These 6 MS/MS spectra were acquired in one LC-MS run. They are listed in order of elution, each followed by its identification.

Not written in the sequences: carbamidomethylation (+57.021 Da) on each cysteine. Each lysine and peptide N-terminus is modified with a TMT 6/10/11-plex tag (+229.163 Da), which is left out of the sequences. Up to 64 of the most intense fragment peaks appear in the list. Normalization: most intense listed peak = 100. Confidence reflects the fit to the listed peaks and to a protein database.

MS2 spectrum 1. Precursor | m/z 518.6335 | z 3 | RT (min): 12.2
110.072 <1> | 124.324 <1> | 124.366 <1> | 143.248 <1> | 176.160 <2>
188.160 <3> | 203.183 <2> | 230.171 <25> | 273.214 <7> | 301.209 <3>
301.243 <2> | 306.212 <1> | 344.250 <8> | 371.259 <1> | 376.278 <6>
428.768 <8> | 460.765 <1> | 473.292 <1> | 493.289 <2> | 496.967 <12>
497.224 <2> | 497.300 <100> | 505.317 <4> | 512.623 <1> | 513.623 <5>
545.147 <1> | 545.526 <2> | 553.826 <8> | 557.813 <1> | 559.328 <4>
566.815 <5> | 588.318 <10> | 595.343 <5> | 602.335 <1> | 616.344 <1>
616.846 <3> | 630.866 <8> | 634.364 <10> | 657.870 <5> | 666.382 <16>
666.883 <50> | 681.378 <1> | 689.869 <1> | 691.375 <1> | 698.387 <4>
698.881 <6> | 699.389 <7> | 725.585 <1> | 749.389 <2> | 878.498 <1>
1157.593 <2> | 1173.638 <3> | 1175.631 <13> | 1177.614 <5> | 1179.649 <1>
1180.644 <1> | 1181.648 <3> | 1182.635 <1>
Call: AM[+15.9949]KDEEK (probable)
Observed mass: 1552.879 Da
Order not fixed by the main ion series: none
Assigned peaks: 230.171 (intact tag) | 273.214 (a1+) | 301.209 (b1+) | 376.278 (y1+) | 460.765 (b4++) | 497.300 (parent-CH4SO+++) | 505.317 (y2+) | 512.623 (parent-H2O+++) | 553.826 (y5++) | 616.344 (y3-H2O+) | 634.364 (y3+) | 749.389 (y4+)

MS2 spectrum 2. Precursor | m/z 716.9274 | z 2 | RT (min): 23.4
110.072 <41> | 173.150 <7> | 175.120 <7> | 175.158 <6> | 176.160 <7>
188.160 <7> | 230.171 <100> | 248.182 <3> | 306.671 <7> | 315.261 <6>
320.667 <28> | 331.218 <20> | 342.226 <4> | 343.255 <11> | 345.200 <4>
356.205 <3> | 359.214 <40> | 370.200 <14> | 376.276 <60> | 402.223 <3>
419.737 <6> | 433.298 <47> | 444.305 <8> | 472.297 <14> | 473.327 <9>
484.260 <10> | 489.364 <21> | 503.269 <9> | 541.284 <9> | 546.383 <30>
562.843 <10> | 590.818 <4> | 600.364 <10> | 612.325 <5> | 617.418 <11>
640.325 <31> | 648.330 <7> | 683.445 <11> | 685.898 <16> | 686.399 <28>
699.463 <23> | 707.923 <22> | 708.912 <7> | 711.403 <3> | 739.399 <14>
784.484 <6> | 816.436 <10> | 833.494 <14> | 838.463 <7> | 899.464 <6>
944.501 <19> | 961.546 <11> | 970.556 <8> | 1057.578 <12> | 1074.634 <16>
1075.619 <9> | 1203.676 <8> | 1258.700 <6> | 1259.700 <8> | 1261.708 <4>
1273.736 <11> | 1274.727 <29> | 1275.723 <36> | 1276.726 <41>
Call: ELQDTQLK (secure)
Observed mass: 1431.840 Da
Order not fixed by the main ion series: D4-T5
Assigned peaks: 230.171 (intact tag) | 331.218 (a1+) | 359.214 (b1+) | 376.276 (y1+) | 444.305 (a2+) | 472.297 (b2+) | 489.364 (y2+) | 600.364 (b3+) | 617.418 (y3+) | 707.923 (parent-H2O++) | 816.436 (b5+) | 833.494 (y5+) | 944.501 (b6+) | 961.546 (y6+) | 1057.578 (b7+) | 1074.634 (y7+)

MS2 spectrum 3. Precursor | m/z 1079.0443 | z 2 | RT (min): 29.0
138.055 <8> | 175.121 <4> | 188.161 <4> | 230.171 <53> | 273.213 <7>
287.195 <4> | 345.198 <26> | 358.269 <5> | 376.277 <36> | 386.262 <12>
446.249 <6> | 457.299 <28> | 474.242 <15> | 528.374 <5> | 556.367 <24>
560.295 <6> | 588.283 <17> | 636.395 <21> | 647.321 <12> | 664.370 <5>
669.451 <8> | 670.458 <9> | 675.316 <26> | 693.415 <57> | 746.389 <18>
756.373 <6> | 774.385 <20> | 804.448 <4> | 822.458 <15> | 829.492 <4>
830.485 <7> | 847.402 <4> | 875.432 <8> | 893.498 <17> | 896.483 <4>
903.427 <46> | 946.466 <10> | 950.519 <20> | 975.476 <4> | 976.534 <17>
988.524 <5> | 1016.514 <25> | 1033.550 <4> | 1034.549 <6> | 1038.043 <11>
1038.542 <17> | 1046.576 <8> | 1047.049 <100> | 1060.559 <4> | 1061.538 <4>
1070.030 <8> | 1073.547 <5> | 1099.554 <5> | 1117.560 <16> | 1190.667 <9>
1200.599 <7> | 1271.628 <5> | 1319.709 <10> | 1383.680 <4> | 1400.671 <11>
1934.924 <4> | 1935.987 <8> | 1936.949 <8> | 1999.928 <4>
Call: DENSVELTM[+15.9949]AEGPYK (secure)
Observed mass: 2156.074 Da
Order not fixed by the main ion series: P13-Y14
Assigned peaks: 230.171 (intact tag) | 345.198 (b1+) | 358.269 (y1-H2O+) | 376.277 (y1+) | 446.249 (a2+) | 474.242 (b2+) | 588.283 (b3+) | 636.395 (y3+) | 647.321 (a4+) | 675.316 (b4+) | 693.415 (y4+) | 746.389 (a5+) | 756.373 (b5-H2O+) | 774.385 (b5+) | 804.448 (y5-H2O+) | 822.458 (y5+) | 875.432 (a6+) | 893.498 (y6+) | 903.427 (b6+) | 976.534 (y7-CH4SO+) | 988.524 (a7+) | 1016.514 (b7+) | 1047.049 (parent-CH4SO++) | 1099.554 (b8-H2O+) | 1117.560 (b8+) | 1190.667 (y9-CH4SO+) | 1200.599 (b9-CH4SO+) | 1271.628 (b10-CH4SO+) | 1319.709 (y10-CH4SO+) | 1400.671 (b11-CH4SO+)

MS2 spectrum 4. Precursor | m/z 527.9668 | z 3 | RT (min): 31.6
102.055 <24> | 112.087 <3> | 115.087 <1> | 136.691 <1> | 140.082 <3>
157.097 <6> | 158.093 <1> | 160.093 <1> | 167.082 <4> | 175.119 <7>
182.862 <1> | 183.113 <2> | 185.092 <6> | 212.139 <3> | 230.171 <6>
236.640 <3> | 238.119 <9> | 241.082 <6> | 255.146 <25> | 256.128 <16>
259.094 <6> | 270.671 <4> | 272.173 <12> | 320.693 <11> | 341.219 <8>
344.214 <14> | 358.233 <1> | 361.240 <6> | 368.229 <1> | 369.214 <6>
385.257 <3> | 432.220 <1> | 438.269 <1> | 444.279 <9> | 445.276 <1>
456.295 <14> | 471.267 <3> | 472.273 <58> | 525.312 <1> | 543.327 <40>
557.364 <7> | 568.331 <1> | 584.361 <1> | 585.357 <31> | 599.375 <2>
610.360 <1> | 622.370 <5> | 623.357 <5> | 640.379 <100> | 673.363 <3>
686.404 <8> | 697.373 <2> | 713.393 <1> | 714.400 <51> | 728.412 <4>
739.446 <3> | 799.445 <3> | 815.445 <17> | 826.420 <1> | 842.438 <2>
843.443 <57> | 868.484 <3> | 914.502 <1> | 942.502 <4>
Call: NQLEEVPSALPR (secure)
Observed mass: 1580.879 Da
Order not fixed by the main ion series: none
Assigned peaks: 102.055 (imm. E) | 112.087 (imm. R-NH3) | 157.097 (int. PS-CO) | 158.093 (y1-NH3+) | 167.082 (int. PS-H2O) | 175.119 (y1+) | 185.092 (int. PS) | 230.171 (intact tag) | 238.119 (int. PSA-H2O) | 241.082 (int. EE-H2O) | 255.146 (y2-NH3+) | 256.128 (int. PSA) | 259.094 (int. EE) | 272.173 (y2+) | 320.693 (y6++) | 344.214 (b1+) | 368.229 (y3-NH3+) | 369.214 (int. PSAL) | 385.257 (y3+) | 444.279 (a2+) | 456.295 (y4+) | 472.273 (b2+) | 525.312 (y5-H2O+) | 543.327 (y5+) | 557.364 (a3+) | 568.331 (b3-NH3+) | 585.357 (b3+) | 622.370 (y6-H2O+) | 623.357 (y6-NH3+) | 640.379 (y6+) | 686.404 (a4+) | 697.373 (b4-NH3+) | 714.400 (b4+) | 739.446 (y7+) | 815.445 (a5+) | 826.420 (b5-NH3+) | 843.443 (b5+) | 868.484 (y8+)

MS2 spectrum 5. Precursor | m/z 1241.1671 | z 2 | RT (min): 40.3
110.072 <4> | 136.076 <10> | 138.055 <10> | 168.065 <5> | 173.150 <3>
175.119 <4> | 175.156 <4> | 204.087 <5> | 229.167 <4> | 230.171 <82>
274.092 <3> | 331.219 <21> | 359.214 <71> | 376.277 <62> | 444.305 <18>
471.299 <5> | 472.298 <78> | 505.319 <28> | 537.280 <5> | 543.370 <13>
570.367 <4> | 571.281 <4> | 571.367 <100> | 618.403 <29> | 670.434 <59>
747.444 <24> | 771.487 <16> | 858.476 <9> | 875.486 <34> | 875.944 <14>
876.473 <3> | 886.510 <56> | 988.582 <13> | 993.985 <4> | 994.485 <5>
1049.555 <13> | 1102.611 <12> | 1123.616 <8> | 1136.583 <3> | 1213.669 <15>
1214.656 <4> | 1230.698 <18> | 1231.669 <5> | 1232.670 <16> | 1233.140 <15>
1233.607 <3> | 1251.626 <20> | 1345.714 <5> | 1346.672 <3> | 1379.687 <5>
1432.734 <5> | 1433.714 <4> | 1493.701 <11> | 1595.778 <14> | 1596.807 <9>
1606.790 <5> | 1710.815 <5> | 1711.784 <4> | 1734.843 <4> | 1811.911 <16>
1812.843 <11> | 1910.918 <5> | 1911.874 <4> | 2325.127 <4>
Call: EIVVTDYSDQNLQELEK (secure)
Observed mass: 2480.320 Da
Order not fixed by the main ion series: none
Assigned peaks: 136.076 (imm. Y) | 230.171 (intact tag) | 331.219 (a1+) | 359.214 (b1+) | 376.277 (y1+) | 444.305 (a2+) | 472.298 (b2+) | 505.319 (y2+) | 543.370 (a3+) | 571.367 (b3+) | 618.403 (y3+) | 670.434 (b4+) | 747.444 (y4+) | 771.487 (b5+) | 858.476 (y5-NH3+) | 886.510 (b6+) | 988.582 (y6+) | 1049.555 (b7+) | 1102.611 (y7+) | 1136.583 (b8+) | 1213.669 (y8-NH3+) | 1230.698 (y8+) | 1232.670 (parent-NH3++) | 1233.607 (b9-H2O+) | 1251.626 (b9+) | 1345.714 (y9+) | 1379.687 (b10+) | 1432.734 (y10+) | 1606.790 (b12+) | 1710.815 (y12+) | 1734.843 (b13+) | 1811.911 (y13+) | 1910.918 (y14+)

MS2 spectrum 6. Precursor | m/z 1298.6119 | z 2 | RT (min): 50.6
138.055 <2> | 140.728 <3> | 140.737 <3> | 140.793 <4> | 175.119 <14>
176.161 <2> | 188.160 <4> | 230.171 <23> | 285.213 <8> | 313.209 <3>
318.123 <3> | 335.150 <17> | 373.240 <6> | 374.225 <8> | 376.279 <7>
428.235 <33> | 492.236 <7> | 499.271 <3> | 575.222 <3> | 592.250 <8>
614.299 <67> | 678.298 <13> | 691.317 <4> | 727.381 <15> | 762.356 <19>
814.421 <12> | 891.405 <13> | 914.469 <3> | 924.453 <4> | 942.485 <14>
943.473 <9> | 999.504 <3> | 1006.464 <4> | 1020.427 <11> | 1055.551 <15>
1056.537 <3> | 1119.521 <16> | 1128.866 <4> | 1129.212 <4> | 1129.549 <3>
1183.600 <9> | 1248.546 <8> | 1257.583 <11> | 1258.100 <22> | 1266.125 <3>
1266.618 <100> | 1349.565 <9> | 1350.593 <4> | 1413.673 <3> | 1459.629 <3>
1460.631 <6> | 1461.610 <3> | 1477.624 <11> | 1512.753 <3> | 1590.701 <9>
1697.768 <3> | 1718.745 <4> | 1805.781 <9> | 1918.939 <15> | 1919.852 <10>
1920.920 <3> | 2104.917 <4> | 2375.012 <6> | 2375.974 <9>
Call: M[+15.9949]DADLSQLQTEVEEAVQECR (secure)
Observed mass: 2595.209 Da
Order not fixed by the main ion series: M1-D2, A3-D4, L5-Q7, L8-T10, Q17-E18
Assigned peaks: 175.119 (y1+) | 230.171 (intact tag) | 318.123 (y2-NH3+) | 335.150 (y2+) | 428.235 (b2-CH4SO+) | 492.236 (b2+) | 499.271 (b3-CH4SO+) | 575.222 (y4-NH3+) | 592.250 (y4+) | 614.299 (b4-CH4SO+) | 678.298 (b4+) | 691.317 (y5+) | 727.381 (b5-CH4SO+) | 762.356 (y6+) | 814.421 (b6-CH4SO+) | 891.405 (y7+) | 1006.464 (b7+) | 1020.427 (y8+) | 1119.521 (y9+) | 1248.546 (y10+) | 1266.618 (parent-CH4SO++) | 1459.629 (y12-H2O+) | 1460.631 (y12-NH3+) | 1918.939 (y16+)

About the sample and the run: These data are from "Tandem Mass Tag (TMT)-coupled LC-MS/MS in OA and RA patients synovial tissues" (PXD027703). The sample comes from Homo sapiens. Quantitative proteomics comparing synovial tissue from rheumatoid arthritis and osteoarthritis patients undergoing joint replacement. Patient samples were pooled into three groups per disease, TMT-labelled, combined into one multiplex and fractionated by high pH reversed phase; each run is one fraction of the mixed sample. Conditions of this sample: run type: fraction series; material: synovial tissue; mixed groups: rheumatoid arthritis pools and osteoarthritis pools; extract: high pH reversed-phase peptide fraction. Digestion was done with trypsin. The instrument in this experiment was Q Exactive; ions were fragmented by HCD.